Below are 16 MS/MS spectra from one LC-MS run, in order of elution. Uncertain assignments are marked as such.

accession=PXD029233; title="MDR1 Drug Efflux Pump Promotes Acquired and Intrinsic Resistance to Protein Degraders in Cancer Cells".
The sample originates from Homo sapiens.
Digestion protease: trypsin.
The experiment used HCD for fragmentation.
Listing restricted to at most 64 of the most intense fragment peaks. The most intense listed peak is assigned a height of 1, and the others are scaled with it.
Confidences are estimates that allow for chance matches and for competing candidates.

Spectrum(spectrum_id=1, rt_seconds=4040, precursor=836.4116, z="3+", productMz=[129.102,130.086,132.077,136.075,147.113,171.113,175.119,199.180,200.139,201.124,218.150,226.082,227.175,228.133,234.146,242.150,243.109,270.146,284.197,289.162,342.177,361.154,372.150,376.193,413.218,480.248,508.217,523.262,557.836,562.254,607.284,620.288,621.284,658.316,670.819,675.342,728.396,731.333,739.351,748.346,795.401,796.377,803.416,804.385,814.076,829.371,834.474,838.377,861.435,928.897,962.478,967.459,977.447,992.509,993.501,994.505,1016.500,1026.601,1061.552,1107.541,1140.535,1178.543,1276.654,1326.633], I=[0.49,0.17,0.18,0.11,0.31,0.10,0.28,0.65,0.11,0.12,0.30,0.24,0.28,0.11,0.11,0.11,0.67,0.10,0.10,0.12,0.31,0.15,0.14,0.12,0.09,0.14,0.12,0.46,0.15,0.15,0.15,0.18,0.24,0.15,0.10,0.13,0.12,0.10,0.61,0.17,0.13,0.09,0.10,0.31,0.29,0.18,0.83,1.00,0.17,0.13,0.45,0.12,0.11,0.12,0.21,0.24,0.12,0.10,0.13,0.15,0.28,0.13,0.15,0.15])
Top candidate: ILGENAKPNYGC[+57.0215]QVTIQSEQEK as its M+1 isotope 75%; else ILGEN[+0.9840]AKPNYGC[+57.0215]QVTIQSEQEK 5%
Organism: Homo sapiens
Peaks accounted for for the first candidate: 199.180 a2, 129.102 y1-H2O, 962.478 y8, 147.113 y1, 1140.535 y20 2+, 227.175 b2, 620.288 y5, 748.346 y6, 861.435 y7, 130.086 y1-NH3, 372.150 int. GENA, 1061.552 y9, 136.075 immonium Y, 284.197 b3

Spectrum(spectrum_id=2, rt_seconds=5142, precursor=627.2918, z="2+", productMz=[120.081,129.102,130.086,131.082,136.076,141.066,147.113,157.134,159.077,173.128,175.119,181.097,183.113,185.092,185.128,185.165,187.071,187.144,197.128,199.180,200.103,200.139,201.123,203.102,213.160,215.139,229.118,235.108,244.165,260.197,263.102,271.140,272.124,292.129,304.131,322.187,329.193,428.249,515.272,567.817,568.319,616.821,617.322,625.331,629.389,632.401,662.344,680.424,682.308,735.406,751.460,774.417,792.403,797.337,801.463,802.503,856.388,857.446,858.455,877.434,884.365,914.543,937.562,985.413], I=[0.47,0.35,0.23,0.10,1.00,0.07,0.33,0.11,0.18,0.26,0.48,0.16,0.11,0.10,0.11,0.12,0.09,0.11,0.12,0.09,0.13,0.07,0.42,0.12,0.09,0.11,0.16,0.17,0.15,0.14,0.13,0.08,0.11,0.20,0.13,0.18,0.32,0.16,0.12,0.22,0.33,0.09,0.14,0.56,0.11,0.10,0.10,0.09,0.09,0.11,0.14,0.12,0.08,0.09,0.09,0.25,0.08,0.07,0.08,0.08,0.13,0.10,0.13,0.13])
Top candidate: EVM[+15.9949]NTFWPGR as its M+1 isotope 75%
Peaks accounted for: 175.119 y1, 120.081 immonium F, 201.123 a2, 329.193 y3, 229.118 b2, 515.272 y4, 662.344 y5, 877.434 y7

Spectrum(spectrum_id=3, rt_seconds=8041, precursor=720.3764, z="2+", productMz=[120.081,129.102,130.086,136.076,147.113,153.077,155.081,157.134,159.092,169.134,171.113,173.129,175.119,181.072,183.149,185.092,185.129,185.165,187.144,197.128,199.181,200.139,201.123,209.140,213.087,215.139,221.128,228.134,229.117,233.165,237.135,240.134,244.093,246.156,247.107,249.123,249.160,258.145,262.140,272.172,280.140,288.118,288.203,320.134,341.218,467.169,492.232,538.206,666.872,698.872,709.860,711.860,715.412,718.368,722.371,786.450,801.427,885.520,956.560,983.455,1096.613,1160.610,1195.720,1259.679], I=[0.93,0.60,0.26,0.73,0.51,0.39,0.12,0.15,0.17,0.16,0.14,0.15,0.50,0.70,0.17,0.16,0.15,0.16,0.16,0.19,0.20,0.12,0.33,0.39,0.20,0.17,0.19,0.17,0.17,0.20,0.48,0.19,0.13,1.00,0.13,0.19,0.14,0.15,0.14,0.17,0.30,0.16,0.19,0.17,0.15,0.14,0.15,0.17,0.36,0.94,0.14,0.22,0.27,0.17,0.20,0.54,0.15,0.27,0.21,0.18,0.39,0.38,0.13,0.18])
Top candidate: [+43.0058]-HVGM[+15.9949]AVAGLLADAR 85%
Modifications: carbamylation on the N-terminus and oxidation on M4 | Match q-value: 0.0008 | Organism: Homo sapiens | Stretches of unproven order: G3-M4, G8-D12
Peaks accounted for: 246.156 y2, 181.072 b1, 786.450 y8, 175.119 y1, 153.077 a1, 1096.613 y12-CH4SO, 1160.610 y12, 280.140 b2, 715.412 y7, 885.520 y9, 711.860 precursor-NH3 2+, 956.560 y10, 1259.679 y13, 718.368 b8-CH4SO, 228.134 int. VAG, 341.218 int. VAGL

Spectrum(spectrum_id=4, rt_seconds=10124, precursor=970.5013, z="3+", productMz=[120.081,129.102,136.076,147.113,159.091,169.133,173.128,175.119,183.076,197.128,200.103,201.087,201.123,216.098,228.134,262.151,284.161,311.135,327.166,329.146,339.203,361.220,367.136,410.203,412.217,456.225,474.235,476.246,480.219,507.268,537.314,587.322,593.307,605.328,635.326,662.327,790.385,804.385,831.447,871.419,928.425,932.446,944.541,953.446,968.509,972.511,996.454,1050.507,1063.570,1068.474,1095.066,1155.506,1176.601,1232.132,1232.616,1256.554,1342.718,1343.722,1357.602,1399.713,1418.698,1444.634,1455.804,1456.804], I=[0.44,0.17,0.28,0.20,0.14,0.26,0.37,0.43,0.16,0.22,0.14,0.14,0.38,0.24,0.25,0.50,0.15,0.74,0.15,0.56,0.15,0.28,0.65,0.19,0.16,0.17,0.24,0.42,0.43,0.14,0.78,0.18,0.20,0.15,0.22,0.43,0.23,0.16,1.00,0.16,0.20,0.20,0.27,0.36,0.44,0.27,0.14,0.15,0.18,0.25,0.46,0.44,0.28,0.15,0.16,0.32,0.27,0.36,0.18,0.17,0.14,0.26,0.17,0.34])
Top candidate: EAQVQYPLQTFAIGM[+15.9949]EDSPDLLAARK as its M+2 isotope 60%
Peaks accounted for: 311.135 b3-H2O, 329.146 b3, 1095.066 y20 2+, 120.081 immonium F, 1176.601 y21 2+, 136.076 immonium Y, 147.113 y1, 410.203 b4-H2O, 587.322 int. PLQTF, 129.102 y1-H2O, 183.076 b2-H2O, 339.203 int. PLQ, 1418.698 y13, 201.087 b2

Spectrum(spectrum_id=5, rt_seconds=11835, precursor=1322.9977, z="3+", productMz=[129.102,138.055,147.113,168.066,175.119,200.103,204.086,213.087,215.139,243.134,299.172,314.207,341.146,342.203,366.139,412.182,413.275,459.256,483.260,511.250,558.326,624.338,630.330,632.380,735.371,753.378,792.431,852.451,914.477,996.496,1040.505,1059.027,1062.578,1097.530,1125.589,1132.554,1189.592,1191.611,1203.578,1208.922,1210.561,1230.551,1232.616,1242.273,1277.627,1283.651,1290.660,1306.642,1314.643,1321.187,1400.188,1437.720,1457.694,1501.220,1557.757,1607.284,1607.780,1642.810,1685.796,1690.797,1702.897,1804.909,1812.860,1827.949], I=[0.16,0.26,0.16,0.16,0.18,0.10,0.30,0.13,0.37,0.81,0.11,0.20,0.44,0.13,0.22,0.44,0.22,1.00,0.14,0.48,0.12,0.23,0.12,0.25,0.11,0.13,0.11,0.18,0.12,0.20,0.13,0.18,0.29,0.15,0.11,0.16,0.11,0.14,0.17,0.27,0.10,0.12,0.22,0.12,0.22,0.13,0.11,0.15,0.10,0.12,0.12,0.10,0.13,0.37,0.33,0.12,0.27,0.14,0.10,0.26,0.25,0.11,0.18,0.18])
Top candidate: ELVPDQAVISDSTFSLANSPGSESVTKDDALSFVPSQK as its M+1 isotope 90%
Modifications: none | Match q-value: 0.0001 | Organism: Homo sapiens | Stretches of unproven order: E1-L2, P4-Q6, S12-F14, S15-L16, A17-S19, P20-L31, S32-F33, P35-Q37
Peaks accounted for: 459.256 y4, 243.134 b2, 511.250 int. PDQAV, 412.182 int. PDQA, 341.146 int. PDQ, 1501.220 y29 2+, 215.139 a2, 1557.757 y30 2+, 1607.780 y31 2+ isotope, 1208.922 y35 3+, 624.338 int. PDQAVI, 1232.616 y24 2+, 314.207 a3, 996.496 y19 2+, 852.451 b8, 1812.860 y35 2+, 147.113 y1, 129.102 y1-H2O, 1132.554 y22 2+, 1642.810 y32 2+, 753.378 b7, 1457.694 y28 2+, 213.087 int. PD, 342.203 b3, 1400.188 y27 2+, 1607.284 y31 2+, 558.326 y5, 792.431 y7, 299.172 int. QAV, 735.371 b7-H2O, 200.103 int. QA

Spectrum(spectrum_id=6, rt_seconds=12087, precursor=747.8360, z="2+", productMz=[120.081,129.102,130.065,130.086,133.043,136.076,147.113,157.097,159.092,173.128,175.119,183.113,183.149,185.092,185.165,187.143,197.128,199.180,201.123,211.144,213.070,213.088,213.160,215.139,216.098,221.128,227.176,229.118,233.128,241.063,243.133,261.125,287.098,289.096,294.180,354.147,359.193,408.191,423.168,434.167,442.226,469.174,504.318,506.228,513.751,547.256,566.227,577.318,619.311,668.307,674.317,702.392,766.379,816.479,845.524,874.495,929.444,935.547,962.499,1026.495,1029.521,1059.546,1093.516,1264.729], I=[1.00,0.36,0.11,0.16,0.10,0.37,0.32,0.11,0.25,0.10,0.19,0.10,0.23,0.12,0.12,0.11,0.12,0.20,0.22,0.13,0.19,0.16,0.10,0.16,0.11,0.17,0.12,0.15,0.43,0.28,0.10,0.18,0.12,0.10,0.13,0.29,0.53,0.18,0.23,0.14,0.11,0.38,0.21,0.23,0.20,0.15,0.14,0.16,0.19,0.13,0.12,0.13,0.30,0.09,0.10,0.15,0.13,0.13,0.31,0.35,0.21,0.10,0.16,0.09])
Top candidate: C[+39.9949]PLDPYFIM[+15.9949]PDK 75%
Peaks accounted for: 120.081 immonium F, 359.193 y3, 233.128 int. PY-CO, 469.174 b4, 136.076 immonium Y, 129.102 y1-H2O, 1026.495 y8, 147.113 y1, 962.499 y8-CH4SO, 766.379 y6, 354.147 b3, 241.063 b2, 183.149 int. PL-CO, 506.228 y4, 201.123 int. LD-CO, 513.751 y8 2+, 213.070 a2, 619.311 y5, 408.191 int. PYF, 261.125 int. PY, 130.086 y1-NH3, 213.088 int. DP, 229.118 int. LD, 566.227 b5, 929.444 y7, 211.144 int. PL, 668.307 int. PYFIM[+15.9949], 185.092 int. DP-CO, 442.226 y4-CH4SO

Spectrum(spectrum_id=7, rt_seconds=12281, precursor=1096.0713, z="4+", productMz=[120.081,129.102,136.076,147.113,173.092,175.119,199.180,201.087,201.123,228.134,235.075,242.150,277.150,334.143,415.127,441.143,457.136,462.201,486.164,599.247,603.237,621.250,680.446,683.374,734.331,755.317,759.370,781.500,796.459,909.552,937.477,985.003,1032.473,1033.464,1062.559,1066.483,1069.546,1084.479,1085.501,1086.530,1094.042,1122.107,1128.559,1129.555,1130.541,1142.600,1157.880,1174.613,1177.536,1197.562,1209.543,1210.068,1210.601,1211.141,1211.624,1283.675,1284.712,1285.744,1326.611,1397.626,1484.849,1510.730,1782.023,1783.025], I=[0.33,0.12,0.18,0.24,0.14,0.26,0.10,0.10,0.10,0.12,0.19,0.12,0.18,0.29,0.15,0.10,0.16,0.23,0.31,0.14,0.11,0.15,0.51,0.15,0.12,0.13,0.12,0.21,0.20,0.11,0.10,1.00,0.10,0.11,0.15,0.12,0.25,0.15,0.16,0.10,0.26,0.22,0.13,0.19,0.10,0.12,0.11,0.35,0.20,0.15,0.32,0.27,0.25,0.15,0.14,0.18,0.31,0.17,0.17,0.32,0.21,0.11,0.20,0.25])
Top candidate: LAGLEQAILSPGQNSGNYFAPIPLEDHAENKVDILEM[+15.9949]LQK as its M+2 isotope 50%; else LAGLEQAILSPGQN[+0.9840]SGNYFAPIPLEDHAENKVDILEM[+15.9949]LQK as its M+1 isotope 5%
Either deamidation, or the instrument picked a heavier isotope.
Peaks accounted for for the first candidate: 1174.613 y20 2+, 120.081 immonium F, 1069.546 y18 2+, 147.113 y1, 796.459 b8, 136.076 immonium Y, 1283.675 y22 2+, 683.374 b7, 1128.559 y30 3+, 129.102 y1-H2O, 242.150 b3

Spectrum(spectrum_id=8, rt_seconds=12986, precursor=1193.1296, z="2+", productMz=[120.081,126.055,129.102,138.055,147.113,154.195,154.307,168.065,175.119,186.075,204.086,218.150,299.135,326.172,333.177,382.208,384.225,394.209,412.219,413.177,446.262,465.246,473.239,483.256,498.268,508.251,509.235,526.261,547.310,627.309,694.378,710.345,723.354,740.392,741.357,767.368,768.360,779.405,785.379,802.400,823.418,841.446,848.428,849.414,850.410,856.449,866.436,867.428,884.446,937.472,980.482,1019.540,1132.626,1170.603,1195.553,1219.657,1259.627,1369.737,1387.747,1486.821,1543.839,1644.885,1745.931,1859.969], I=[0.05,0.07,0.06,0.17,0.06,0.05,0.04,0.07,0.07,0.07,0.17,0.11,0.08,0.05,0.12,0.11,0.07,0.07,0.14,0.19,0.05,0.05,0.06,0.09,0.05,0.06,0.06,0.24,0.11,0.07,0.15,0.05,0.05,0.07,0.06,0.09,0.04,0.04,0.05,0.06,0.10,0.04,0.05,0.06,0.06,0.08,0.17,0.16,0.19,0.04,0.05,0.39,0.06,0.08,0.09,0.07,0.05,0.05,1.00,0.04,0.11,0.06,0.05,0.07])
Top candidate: [+43.0058]-ASGPGLNTTGVPASLPVEFTIDAK 45%
Peaks accounted for: 1387.747 y13, 1019.540 y9, 526.261 b6, 413.177 b5, 694.378 y6, 333.177 y3, 547.310 y5, 1543.839 y15, 382.208 int. PGLN, 218.150 y2, 823.418 y7, 483.256 int. PGLNT, 299.135 int. SGPG, 1219.657 y11, 1859.969 y18, 1644.885 y16, 129.102 y1-H2O, 741.357 b8, 473.239 int. PVEF, 1132.626 y10, 147.113 y1, 508.251 b6-H2O, 446.262 y4, 980.482 b11-H2O, 326.172 int. PVE, 1745.931 y17, 498.268 a6, 120.081 immonium F, 1369.737 y13-H2O, 1486.821 y14

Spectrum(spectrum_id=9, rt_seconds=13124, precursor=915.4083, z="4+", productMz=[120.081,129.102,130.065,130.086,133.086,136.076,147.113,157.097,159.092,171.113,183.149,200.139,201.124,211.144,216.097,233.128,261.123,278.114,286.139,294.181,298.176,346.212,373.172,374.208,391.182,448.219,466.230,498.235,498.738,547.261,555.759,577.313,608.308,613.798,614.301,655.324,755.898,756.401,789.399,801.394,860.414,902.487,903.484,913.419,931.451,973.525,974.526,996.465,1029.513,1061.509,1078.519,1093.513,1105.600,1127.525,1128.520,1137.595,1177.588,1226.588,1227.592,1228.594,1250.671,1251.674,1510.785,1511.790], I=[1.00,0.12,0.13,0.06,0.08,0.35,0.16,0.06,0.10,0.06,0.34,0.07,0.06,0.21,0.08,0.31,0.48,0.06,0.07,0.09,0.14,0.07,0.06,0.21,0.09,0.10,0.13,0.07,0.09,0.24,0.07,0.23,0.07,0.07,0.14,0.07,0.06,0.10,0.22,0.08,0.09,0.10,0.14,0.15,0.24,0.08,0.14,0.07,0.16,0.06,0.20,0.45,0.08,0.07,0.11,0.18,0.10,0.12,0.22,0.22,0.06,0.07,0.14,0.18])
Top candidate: no confident match

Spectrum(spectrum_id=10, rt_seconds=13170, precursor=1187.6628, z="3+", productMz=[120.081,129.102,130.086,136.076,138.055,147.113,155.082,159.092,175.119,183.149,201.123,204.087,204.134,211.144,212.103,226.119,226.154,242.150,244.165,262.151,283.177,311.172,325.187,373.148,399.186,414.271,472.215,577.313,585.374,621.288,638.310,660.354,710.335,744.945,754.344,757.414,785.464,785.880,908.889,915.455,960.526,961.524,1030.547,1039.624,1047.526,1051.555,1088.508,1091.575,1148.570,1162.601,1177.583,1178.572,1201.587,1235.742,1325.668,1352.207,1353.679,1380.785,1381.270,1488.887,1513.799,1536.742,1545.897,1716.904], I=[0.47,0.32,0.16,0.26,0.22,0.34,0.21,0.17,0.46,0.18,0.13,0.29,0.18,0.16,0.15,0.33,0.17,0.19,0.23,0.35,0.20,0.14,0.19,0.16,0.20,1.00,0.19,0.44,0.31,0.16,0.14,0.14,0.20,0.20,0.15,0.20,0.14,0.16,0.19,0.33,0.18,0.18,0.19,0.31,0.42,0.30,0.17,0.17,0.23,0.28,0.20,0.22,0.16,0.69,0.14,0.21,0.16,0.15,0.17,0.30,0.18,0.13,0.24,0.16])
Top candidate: ATSGPAAM[+15.9949]ASQVLTQSAQLALGPGVPVPQLTSVPLGK as its M+2 isotope 90%
Modifications: oxidation on M8 | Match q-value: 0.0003 | Organism: Homo sapiens | Stretches of unproven order: A1-V12, T14-L21, P23-V25, P26-V27, P28-V33, P34-L35
Peaks accounted for: 414.271 y4, 1235.742 y12, 147.113 y1, 226.119 int. GPA, 129.102 y1-H2O, 1039.624 y10, 1488.887 y15, 1545.897 y16, 155.082 b2-H2O, 744.945 y15 2+, 242.150 int. ALG, 325.187 int. VPQ, 204.134 y2, 1088.508 b12, 130.086 y1-NH3, 1201.587 b13, 212.103 int. GPG, 311.172 int. GPGV

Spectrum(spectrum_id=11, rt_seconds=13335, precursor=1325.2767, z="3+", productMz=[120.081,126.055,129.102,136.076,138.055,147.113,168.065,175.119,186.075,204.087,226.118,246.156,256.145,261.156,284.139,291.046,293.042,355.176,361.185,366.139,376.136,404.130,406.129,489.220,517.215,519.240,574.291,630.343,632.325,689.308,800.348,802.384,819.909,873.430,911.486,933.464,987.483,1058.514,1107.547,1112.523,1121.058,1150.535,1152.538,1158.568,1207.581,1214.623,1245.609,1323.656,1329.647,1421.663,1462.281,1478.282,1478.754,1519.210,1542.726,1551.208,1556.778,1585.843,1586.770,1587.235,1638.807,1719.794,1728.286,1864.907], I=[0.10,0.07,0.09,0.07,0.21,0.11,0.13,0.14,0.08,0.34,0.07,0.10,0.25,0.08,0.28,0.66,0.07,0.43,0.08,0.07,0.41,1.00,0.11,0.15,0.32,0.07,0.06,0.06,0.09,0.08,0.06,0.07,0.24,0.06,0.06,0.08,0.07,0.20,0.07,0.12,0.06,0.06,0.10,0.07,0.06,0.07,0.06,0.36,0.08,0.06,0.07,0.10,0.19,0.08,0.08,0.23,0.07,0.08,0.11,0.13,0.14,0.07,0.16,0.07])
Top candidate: C[+57.0215]M[+15.9949]LLPWAPTDMLDLSSC[+57.0215]TPEPPAEHYQAILEENK as its M+1 isotope 30%; else C[+57.0215]MLLPWAPTDM[+15.9949]LDLSSC[+57.0215]TPEPPAEHYQAILEENK as its M+1 isotope 25%
The site of the modification is ambiguous.
Peaks accounted for for the first candidate: 819.909 y14 2+, 1638.807 y14, 147.113 y1, 129.102 y1-H2O, 632.325 y5, 261.156 y2, 519.240 y4, 1864.907 y16, 136.076 immonium Y, 1150.535 y20 2+

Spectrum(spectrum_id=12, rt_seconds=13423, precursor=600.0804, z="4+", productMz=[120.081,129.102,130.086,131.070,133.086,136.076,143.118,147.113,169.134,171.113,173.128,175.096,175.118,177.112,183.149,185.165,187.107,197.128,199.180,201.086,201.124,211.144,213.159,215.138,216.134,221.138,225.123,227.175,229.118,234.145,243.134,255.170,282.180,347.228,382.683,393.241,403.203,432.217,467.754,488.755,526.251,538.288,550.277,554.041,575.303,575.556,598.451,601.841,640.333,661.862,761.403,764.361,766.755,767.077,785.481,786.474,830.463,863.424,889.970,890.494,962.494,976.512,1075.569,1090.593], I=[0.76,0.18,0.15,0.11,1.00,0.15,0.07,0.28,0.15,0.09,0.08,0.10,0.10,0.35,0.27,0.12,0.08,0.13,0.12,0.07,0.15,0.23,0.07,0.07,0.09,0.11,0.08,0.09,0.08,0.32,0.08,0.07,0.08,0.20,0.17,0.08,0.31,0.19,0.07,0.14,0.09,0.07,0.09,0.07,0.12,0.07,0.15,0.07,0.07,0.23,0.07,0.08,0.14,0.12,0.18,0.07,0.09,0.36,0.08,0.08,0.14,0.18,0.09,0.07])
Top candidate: VPTAHLEDVLPLAEDITTILSK, carrying a sodium ion in place of a proton (+21.982 Da) at an undetermined site 40%
Peaks accounted for: 863.424 b8, 234.145 y2, 147.113 y1, 661.862 y12 2+, 347.228 y3, 432.217 b8 2+, 129.102 y1-H2O, 169.134 a2, 130.086 y1-NH3, 962.494 b9, 197.128 b2, 216.134 y2-H2O, 1075.569 b10, 889.970 y16 2+, 282.180 int. PLA, 538.288 b10 2+

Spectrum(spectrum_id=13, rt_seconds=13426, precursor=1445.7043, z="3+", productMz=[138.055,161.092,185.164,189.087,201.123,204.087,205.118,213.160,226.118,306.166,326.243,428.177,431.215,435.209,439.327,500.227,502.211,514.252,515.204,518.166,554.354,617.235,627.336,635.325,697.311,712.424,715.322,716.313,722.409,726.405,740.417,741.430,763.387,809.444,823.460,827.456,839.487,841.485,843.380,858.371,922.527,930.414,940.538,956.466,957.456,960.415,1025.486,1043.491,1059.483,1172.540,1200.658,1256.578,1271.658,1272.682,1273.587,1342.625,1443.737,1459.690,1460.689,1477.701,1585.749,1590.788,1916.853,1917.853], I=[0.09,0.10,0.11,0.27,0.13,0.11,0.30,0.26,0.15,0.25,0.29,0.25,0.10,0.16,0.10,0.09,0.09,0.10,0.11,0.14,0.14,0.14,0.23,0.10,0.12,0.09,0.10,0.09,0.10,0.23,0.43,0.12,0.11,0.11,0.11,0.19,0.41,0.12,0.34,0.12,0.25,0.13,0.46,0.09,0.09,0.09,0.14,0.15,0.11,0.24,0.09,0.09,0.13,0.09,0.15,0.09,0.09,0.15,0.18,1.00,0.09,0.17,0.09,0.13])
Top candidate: VLLLDGEVTPYANTNNNAVDC[+57.0215]NQVQLPQSDSSLQSLETSV as its M+2 isotope 55%; else VLLLDGEVTPYAN[+0.9840]TNNNAVDC[+57.0215]NQVQLPQSDSSLQSLETSV as its M+1 isotope 5%; else VLLLDGEVTPYANTNNN[+0.9840]AVDC[+57.0215]NQVQLPQSDSSLQSLETSV as its M+1 isotope 5%; else VLLLDGEVTPYANTN[+0.9840]NNAVDC[+57.0215]NQVQLPQSDSSLQSLETSV as its M+1 isotope 5%
Either deamidation, or the instrument picked a heavier isotope.
Peaks accounted for for the first candidate: 1477.701 y14, 940.538 b9, 740.417 b7, 839.487 b8, 205.118 y2, 326.243 b3, 189.087 int. TS, 213.160 b2, 428.177 int. PQSD, 922.527 b9-H2O, 306.166 y3, 1460.689 y14-H2O isotope, 1590.788 y15, 435.209 y4, 1459.690 y14-H2O, 226.118 int. PQ, 554.354 b5, 518.166 int. DC[+57.0215]NQ, 201.123 int. VT, 763.387 y7, 185.164 a2, 161.092 int. TS-CO, 439.327 b4, 635.325 y6, 722.409 b7-H2O, 431.215 int. SLET, 712.424 a7, 1200.658 b11, 502.211 int. C[+57.0215]NQV

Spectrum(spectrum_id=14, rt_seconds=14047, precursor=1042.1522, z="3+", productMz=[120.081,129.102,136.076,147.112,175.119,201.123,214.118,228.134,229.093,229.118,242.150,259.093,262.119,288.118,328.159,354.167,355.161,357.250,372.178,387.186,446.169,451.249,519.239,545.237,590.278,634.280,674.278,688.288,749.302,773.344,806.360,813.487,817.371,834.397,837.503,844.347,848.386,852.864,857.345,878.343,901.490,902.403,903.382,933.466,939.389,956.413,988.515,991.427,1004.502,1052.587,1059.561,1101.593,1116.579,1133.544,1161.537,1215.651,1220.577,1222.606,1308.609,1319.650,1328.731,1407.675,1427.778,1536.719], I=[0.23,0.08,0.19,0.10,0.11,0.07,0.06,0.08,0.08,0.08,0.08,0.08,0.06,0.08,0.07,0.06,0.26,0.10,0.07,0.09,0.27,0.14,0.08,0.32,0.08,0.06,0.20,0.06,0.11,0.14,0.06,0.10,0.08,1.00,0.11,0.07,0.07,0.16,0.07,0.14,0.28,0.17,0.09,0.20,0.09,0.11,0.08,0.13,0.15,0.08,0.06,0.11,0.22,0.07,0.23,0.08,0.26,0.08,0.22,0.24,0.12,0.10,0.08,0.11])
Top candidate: FANTM[+15.9949]EFVEDYLNNVVSEAVPFANEEK as its M+2 isotope 90%
Modifications: oxidation on M5 | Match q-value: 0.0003 | Organism: Homo sapiens | Stretches of unproven order: F1-F7, E9-V15, P21-F22, N24-E26
Peaks accounted for: 834.397 y7, 1220.577 y11, 1319.650 y12, 120.081 immonium F, 933.466 y8, 136.076 immonium Y, 1004.502 y9, 956.413 b8, 147.112 y1, 939.389 b8-NH3, 387.186 y3-H2O, 817.371 y7-NH3, 288.118 int. SEA, 590.278 y5, 519.239 y4, 129.102 y1-H2O, 1133.544 y10, 857.345 b7, 328.159 int. NNV, 688.288 int. PFANEE

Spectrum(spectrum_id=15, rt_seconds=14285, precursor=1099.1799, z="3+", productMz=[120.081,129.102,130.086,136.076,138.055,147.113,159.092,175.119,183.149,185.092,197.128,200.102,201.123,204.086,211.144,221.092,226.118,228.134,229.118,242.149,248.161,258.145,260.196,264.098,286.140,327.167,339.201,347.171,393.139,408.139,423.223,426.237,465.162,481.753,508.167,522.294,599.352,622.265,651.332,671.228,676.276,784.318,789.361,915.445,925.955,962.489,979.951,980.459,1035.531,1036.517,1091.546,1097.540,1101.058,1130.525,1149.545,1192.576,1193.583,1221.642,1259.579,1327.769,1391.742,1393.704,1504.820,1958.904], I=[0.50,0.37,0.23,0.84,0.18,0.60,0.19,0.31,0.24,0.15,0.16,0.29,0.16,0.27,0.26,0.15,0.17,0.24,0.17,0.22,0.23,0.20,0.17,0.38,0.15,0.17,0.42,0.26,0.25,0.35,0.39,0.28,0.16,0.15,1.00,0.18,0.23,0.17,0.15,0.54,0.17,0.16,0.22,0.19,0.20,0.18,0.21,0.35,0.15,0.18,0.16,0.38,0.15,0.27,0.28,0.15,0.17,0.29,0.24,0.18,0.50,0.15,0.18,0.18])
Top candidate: [+43.0058]-GYEDYLQSPLQPLM[+15.9949]DNLESQTYEVFEK 85%
Modifications: carbamylation on the N-terminus and oxidation on M14 | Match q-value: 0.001 | Organism: Homo sapiens | Stretches of unproven order: G1-Y2, S8-Q11, P12-L17, S19-Q20, T21-Y22, F25-E26
Peaks accounted for: 508.167 b4, 136.076 immonium Y, 147.113 y1, 671.228 b5, 120.081 immonium F, 339.201 int. PLQ, 423.223 y3, 264.098 b2, 129.102 y1-H2O, 980.459 y16 2+ isotope, 408.139 int. YED, 426.237 int. LQSP, 1130.525 y9, 393.139 b3, 1259.579 y10, 130.086 y1-NH3, 979.951 y16 2+, 258.145 y2-H2O, 915.445 y7, 522.294 y4, 1958.904 y16, 784.318 b6, 651.332 y5, 1192.576 y20 2+

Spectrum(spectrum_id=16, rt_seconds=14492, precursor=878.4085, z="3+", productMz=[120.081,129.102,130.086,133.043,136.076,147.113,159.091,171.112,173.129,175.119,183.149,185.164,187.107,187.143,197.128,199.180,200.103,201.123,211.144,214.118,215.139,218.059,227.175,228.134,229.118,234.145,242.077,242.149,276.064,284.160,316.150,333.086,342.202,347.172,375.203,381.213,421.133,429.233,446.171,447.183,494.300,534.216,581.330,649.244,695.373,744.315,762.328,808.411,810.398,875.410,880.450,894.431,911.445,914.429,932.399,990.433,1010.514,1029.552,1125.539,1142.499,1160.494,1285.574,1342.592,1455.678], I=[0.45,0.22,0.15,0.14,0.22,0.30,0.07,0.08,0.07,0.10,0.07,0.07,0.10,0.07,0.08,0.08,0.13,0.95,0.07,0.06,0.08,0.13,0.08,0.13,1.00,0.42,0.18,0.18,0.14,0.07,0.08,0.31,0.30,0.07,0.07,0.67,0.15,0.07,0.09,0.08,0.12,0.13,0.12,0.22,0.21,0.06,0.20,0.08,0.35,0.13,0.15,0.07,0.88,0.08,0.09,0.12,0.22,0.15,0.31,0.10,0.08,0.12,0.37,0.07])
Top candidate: DLLSDW[+31.9898]LDSTLGC[+57.0215]DVTDNSIFSK 85%
Modifications: dioxidation on W6 and carbamidomethylation on C13 | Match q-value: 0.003 | Organism: Homo sapiens | Stretches of unproven order: D1-L2, D5-W6, S9-T10
Peaks accounted for: 229.118 b2, 201.123 a2, 911.445 y8, 381.213 y3, 120.081 immonium F, 234.145 y2, 1342.592 y12, 810.398 y7, 1125.539 y10, 333.086 int. GC[+57.0215]D, 147.113 y1, 342.202 b3, 1010.514 y9, 129.102 y1-H2O, 695.373 y6, 762.328 b6, 130.086 y1-NH3, 421.133 int. SDW[+31.9898], 276.064 int. C[+57.0215]D, 133.043 immonium C(cam), 875.410 b7, 534.216 int. LSDW[+31.9898], 218.059 int. GC[+57.0215], 1285.574 y11, 581.330 y5, 494.300 y4, 990.433 b8, 446.171 int. LGC[+57.0215]D, 197.128 int. TL-H2O, 199.180 int. LL-CO, 171.112 int. LG, 215.139 int. TL, 316.150 int. LSD, 227.175 int. LL, 159.091 immonium W, 429.233 b4, 1455.678 y13, 187.143 int. TL-CO, 744.315 b6-H2O